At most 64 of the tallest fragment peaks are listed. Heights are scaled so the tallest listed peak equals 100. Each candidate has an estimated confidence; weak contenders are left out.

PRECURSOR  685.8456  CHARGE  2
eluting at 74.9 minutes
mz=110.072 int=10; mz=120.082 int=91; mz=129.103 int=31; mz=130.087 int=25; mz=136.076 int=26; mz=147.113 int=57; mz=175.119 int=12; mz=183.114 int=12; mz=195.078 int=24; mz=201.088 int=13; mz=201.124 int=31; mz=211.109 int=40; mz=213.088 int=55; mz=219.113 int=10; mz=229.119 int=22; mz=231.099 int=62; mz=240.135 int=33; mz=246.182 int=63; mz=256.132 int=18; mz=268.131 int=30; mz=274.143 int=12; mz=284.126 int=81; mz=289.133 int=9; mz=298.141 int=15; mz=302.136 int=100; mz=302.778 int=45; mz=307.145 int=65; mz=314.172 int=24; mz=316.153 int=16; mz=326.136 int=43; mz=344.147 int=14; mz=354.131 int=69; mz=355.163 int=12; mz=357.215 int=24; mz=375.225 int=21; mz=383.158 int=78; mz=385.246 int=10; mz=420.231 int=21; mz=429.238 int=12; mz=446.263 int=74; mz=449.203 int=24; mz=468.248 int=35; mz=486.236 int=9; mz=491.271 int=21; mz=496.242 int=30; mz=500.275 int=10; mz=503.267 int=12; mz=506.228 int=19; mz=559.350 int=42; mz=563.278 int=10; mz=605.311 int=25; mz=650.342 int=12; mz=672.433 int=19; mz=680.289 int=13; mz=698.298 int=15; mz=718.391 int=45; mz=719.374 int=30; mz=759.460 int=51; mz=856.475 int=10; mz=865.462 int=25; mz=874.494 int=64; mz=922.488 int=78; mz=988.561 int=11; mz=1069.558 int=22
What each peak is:
mz,ion
302.14,b3
120.08,F immonium
284.13,b3-H2O
922.49,y8
307.15,y2
231.10,b2
147.11,y1
213.09,b2-H2O
718.39,y6
129.10,y1-H2O
130.09,y1-NH3
865.46,y7
605.31,y5
449.20,b4
1069.56,y9
491.27,y4
420.23,y3
506.23,b5
274.14,a3
219.11,int AF
289.13,y2-H2O
Proposed sequence: [Formyl]-TTAFGFLNALC[Carbamidomethyl]K (strong, 90%)
Mods: formylation on the N-terminus and carbamidomethylation on C11
Molecular formula: C62H95N15O18S
Theoretical neutral mass: 1369.6700 Da
Cleavages seen: 10 of 11
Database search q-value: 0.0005
Order taken from the database: T1-T2

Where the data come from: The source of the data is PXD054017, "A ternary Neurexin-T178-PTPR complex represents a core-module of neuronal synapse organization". The study covers Mus musculus and Rattus norvegicus. The sample was digested using trypsin. Fragment ions were generated by HCD.